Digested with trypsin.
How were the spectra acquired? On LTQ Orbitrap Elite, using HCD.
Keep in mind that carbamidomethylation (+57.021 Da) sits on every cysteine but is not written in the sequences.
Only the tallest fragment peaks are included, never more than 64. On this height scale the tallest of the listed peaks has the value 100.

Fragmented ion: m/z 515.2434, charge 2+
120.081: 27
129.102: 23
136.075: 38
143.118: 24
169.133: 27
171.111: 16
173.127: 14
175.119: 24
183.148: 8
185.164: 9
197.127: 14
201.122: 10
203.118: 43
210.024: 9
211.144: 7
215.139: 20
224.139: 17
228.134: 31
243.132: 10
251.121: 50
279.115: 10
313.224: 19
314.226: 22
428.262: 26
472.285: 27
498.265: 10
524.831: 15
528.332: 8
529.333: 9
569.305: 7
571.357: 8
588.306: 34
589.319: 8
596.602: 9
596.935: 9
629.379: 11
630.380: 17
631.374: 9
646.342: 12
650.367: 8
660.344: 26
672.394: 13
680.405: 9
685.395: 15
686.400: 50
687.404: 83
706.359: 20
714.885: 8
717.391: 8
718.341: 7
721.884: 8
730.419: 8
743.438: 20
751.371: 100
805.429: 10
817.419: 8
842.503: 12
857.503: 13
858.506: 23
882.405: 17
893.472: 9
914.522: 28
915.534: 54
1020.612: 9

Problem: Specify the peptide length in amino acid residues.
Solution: Number of residues: 8.

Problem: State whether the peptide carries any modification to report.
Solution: None to report.

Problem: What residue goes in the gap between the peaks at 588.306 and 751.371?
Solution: A gap of 163.065 fits tyrosine (Y), residue mass 163.063.

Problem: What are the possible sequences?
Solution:
1. FMYGINER, probability 0.95

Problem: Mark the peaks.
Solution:
175.119	y1
588.306	y5
751.371	y6
882.405	y7
279.115	b2
251.121	a2
120.081	imm F
136.075	imm Y

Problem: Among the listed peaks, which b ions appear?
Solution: b2.

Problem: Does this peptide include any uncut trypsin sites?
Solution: No.